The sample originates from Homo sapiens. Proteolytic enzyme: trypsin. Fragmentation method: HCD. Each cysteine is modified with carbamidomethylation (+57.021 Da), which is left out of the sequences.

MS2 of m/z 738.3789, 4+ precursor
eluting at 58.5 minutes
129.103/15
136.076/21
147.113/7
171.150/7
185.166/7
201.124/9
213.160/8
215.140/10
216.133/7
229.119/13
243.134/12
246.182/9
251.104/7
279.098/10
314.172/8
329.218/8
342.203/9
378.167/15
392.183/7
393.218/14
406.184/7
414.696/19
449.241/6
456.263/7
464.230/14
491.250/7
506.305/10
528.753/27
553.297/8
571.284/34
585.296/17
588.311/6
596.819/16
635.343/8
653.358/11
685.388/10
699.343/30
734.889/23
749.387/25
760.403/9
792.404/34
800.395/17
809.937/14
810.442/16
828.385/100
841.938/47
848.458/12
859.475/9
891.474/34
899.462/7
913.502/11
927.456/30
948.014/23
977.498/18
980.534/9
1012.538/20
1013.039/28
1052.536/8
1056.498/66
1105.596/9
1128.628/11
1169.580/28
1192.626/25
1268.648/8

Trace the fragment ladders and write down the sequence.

Precursor: m/z 738.3789; charge: 4+; neutral mass: 2949.486 Da.

y series, C-terminal end first, starting from the mass of water plus a proton (19.018):
y1 147.113: +128.095 = K
y2 246.182: +99.069 = V
y3 393.218: +147.036 = M(+15.99)
y4 506.305: +113.087 = L/I
y5 635.343: +129.038 = E
y6 749.387: +114.044 = N
y7 848.458: +99.071 = V
y8 977.498: +129.040 = E
y9 1105.596: +128.098 = K
y10 1192.626: +87.030 = S
MH+ minus the last y ion: 1757.87 = a gap that this step does not resolve

b series from the N-terminal end, starting value H+ (1.007):
b 571.284: +570.277 = a gap that this step does not resolve
b 699.343: +128.059 = Q
b 828.385: +129.042 = E
b 927.456: +99.071 = V
b 1056.498: +129.042 = E
b 1169.580: +113.082 = L/I
b 1268.648: +99.068 = V

Between the cleavages of b 1268.648 and y 1192.626, by the precursor mass: 490.23 = a gap that this step does not resolve

Combined: (570.277 Da)QEVELV(490.23 Da)SKEVNELM[Oxidation]VK. These steps give only the mass of each gap. Any L could be I.

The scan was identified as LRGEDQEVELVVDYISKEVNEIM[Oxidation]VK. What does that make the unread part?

570.277: LRGED, 570.276 by calculation
490.23: VDYI, 490.243 by calculation
Its calculated mass is 2949.501 Da, and the precursor gives 2949.486.

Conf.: 90%
Peaks accounted for: 129.103 = y1-H2O+, 136.076 = imm. Y, 147.113 = y1+, 185.166 = int LV-CO, 201.124 = int IS, 213.160 = int LV, 215.140 = int EL-CO, 216.133 = int SK, 229.119 = int EV, 243.134 = int EL, 246.182 = y2+, 251.104 = int DY-CO, 279.098 = int DY, 314.172 = int VVD, 329.218 = y3-CH4SO+, 342.203 = int VEL, 378.167 = int VDY, 392.183 = int DYI, 393.218 = y3+, 406.184 = b7-NH3++, 414.696 = b7++, 464.230 = b8++, 491.250 = int VDYI, 506.305 = y4+, 528.753 = b9++, 553.297 = y9++, 571.284 = b5+, 585.296 = b10++, 596.819 = y10++, 635.343 = y5+, 653.358 = y11++, 685.388 = y6-CH4SO+, 699.343 = b6+, 734.889 = y12++, 749.387 = y6+, 760.403 = y13-CH4SO++, 792.404 = y13++, 800.395 = a7+, 809.937 = y14-CH4SO++, 810.442 = y14-CH4SO++ M+1, 828.385 = b7+, 841.938 = y14++, 848.458 = y7+, 859.475 = y15-CH4SO++, 891.474 = y15++, 899.462 = a8+, 913.502 = y8-CH4SO+, 927.456 = b8+, 948.014 = y16++, 977.498 = y8+, 980.534 = y17-CH4SO++, 1012.538 = y17++, 1013.039 = y17++ M+1, 1056.498 = b9+, 1105.596 = y9+, 1128.628 = y10-CH4SO+, 1169.580 = b10+, 1192.626 = y10+, 1268.648 = b11+